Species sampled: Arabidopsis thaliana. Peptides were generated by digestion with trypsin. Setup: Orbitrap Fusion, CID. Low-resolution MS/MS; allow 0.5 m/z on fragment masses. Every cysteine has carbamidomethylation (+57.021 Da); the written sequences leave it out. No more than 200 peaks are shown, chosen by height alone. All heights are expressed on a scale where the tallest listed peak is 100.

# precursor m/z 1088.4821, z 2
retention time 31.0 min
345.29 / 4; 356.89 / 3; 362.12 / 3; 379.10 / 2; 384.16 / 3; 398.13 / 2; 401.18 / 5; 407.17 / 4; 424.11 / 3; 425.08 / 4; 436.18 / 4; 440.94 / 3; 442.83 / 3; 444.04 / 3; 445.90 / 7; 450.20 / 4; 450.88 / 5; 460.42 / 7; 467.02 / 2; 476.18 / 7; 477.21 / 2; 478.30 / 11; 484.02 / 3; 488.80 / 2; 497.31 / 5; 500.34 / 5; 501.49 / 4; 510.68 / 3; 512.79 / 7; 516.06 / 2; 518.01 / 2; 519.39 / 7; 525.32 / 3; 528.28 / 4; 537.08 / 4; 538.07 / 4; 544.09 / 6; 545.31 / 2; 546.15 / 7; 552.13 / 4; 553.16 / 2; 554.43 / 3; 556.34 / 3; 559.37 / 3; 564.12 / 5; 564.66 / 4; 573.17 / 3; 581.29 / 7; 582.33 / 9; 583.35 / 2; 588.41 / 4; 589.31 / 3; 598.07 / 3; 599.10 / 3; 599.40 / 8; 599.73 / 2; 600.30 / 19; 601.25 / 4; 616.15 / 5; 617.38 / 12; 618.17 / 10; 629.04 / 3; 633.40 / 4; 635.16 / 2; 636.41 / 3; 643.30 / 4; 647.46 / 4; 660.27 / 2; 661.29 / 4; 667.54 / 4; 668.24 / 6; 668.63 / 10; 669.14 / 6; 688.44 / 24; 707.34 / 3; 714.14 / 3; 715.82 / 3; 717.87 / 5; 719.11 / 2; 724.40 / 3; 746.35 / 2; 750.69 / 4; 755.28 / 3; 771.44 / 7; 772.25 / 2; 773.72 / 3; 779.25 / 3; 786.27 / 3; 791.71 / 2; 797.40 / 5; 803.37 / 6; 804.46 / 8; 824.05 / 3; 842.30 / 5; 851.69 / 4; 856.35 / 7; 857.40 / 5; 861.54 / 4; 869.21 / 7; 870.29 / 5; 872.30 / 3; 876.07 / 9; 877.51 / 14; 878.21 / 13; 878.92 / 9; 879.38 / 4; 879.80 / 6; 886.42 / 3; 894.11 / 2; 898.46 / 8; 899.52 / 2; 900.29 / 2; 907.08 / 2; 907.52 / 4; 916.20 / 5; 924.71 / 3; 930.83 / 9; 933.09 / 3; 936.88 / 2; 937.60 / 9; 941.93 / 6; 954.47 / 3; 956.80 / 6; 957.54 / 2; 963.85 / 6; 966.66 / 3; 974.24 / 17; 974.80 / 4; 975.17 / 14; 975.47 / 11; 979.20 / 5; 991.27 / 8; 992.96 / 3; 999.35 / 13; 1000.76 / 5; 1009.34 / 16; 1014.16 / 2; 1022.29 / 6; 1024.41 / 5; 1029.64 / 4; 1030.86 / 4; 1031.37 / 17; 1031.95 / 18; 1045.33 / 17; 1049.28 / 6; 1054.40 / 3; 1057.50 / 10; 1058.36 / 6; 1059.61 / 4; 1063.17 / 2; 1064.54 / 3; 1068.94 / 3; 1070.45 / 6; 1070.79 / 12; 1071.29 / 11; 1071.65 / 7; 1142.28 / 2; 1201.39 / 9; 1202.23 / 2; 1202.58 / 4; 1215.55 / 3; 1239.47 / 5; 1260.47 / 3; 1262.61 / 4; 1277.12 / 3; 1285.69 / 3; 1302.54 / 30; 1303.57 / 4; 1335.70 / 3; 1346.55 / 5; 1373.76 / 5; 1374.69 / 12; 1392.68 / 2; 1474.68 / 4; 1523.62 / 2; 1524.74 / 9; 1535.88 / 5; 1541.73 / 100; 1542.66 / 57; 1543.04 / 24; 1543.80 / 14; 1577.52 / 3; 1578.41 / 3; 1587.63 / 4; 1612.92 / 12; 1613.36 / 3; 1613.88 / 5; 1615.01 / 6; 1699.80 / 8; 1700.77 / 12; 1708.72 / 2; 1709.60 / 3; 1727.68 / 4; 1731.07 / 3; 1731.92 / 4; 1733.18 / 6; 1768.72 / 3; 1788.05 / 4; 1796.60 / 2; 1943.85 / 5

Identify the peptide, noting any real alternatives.
#1 NSSTSSAPAATTTTTEMSSESK - 99%

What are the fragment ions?
362.12 -> a4; 450.20 -> y4; 546.15 -> b6-H2O; 617.38 -> b7-H2O; 668.24 -> y6; 786.27 -> b9-NH3; 797.40 -> y7; 803.37 -> b9; 856.35 -> b10-H2O; 898.46 -> y8; 899.52 -> y8 isotope; 999.35 -> y9; 1031.95 -> y21 2+; 1201.39 -> y11; 1202.23 -> y11 isotope; 1302.54 -> y12; 1303.57 -> y12 isotope; 1524.74 -> y15-NH3; 1541.73 -> y15; 1542.66 -> y15 isotope; 1612.92 -> y16; 1699.80 -> y17; 1708.72 -> b18-H2O